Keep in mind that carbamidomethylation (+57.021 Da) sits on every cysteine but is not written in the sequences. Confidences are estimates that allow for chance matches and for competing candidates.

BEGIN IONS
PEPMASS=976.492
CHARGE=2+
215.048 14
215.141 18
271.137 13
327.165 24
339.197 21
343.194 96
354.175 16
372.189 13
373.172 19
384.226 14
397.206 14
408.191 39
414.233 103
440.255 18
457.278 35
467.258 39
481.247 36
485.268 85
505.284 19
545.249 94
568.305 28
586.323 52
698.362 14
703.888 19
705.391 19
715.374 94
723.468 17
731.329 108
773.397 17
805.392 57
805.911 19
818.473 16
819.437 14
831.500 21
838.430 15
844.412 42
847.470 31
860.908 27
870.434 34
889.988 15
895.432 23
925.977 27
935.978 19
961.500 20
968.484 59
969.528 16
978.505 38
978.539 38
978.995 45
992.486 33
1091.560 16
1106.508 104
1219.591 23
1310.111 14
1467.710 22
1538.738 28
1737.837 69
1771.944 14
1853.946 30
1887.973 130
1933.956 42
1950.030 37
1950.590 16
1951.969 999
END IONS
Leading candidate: TLQAATFLDFLWHNM[+15.9949]K
ID confidence: secure, 99%
Other possibilities: n/a
Explained intensity: 70%
Bond coverage: 13 of 15
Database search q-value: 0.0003
From protein: Transducin beta-like protein 3 (Tbl3, Q8C4J7)
Location: 774-789
Taxon: Mus musculus
Measured neutral mass: 1950.969 Da
Stretches of unproven order: N14-K16
Peak annotations: 1951.969 (p); 731.329 (y5); 1106.508 (y8); 414.233 (b4); 343.194 (b3); 545.249 (y4); 715.374 (b7-H2O); 485.268 (b5); 1737.837 (y14); 805.392 (y13²⁺); 586.323 (b6); 844.412 (y6); 467.258 (b5-H2O); 408.191 (y3); 457.278 (a5); 568.305 (b6-H2O); 1538.738 (y12); 860.908 (y14-NH3²⁺); 925.977 (y15²⁺); 1219.591 (y9); 1467.710 (y11); 961.500 (b9); 215.141 (b2); 773.397 (y13-CH4SO²⁺); 397.206 (b4-NH3); 384.226 (internal LQAA); 372.189 (internal QAAT); 271.137 (internal QAA)

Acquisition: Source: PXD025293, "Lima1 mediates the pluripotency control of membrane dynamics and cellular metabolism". Organism: Mus musculus. Sample details: treatment: proximity-dependent biotinylation of Lima1 interactors; extract: anti-biotin antibody enrichment of biotinylated peptides. The digest was prepared with trypsin. Acquisition was done on timsTOF Pro. Multiply charged fragments may be listed at their singly charged m/z, since the data were charge-deconvoluted.